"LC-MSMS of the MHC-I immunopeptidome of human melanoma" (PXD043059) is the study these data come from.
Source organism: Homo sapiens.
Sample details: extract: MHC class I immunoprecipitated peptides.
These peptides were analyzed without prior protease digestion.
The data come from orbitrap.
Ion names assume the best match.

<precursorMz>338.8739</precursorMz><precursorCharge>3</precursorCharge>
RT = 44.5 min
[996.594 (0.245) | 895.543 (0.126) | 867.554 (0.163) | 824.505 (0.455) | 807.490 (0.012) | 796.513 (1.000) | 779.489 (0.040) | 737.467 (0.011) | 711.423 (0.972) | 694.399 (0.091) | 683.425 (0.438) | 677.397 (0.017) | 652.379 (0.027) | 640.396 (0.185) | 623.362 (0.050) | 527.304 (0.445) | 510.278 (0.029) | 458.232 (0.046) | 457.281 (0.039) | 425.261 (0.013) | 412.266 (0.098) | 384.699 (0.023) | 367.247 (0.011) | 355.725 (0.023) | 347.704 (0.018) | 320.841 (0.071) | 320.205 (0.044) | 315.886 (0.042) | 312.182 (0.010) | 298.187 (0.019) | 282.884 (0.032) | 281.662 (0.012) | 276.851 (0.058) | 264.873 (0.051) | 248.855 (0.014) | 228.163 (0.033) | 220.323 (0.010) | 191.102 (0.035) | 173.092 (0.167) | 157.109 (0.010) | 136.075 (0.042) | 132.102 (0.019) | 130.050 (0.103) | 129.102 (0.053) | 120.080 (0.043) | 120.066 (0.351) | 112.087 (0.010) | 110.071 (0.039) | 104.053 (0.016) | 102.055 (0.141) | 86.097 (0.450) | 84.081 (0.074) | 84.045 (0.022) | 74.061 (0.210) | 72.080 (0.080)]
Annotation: y1 +T = 120.066; y2 +A = 191.102; b4 = 527.304; b6 +IA = 711.423; b7 +I = 824.505; b8 +A = 895.543; y1-H2O = 102.055; y2-H2O = 173.092; b2-NH3++ = 120.080; b4-NH3 = 510.278; b5-NH3 = 623.362; b5-NH3++ = 312.182; b6-NH3 = 694.399; b6-NH3++ = 347.704; b7-NH3 = 807.490; a6 = 683.425; a7 = 796.513; a8 = 867.554; V immonium = 72.080; T immonium = 74.061; L/I immonium = 86.097; R-NH3 immonium = 112.087
Best match: RVRDIAIAT (99%)
Modifications: none | Mass error: +1.7 ppm | Intensity explained: 77% | Bonds covered: 4 of 8